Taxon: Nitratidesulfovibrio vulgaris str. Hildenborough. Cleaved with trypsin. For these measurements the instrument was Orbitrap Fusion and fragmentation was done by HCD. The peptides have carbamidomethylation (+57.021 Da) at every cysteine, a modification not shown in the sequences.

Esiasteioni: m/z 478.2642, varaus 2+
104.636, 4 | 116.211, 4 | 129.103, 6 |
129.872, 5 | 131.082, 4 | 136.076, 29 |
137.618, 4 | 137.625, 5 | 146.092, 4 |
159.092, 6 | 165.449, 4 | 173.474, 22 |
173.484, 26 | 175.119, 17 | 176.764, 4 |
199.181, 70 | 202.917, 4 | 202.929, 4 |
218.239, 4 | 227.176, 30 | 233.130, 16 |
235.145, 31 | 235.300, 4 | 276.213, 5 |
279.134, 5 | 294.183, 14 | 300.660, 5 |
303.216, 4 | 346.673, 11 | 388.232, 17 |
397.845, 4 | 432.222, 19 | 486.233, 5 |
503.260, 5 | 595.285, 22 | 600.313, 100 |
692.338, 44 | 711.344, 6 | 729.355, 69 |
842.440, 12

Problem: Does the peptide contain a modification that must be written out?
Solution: The answer is no.

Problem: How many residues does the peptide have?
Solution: Residue count: 8.

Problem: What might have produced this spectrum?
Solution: LIEPDNVR
Probability correct: 99%
Also possible: none found

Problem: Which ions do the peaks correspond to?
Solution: y(1) 175.12 | a(2) 199.18 | b(2) 227.18 | y(5)++ 300.66 | y(3) 388.23 | y(4)-NH3 486.23 | y(4) 503.26 | y(5) 600.31 | y(6)-H2O 711.34 | y(6) 729.36 | y(7) 842.44

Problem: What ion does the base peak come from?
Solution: The ion y(5) accounts for m/z 600.313: the last 5 residues (PDNVR), charge 1+.

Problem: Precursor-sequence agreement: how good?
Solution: The m/z should be 478.2640 in theory, so the error is +0.4 ppm.

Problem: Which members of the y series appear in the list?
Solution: y1, y3, y4, y5, y6 and y7.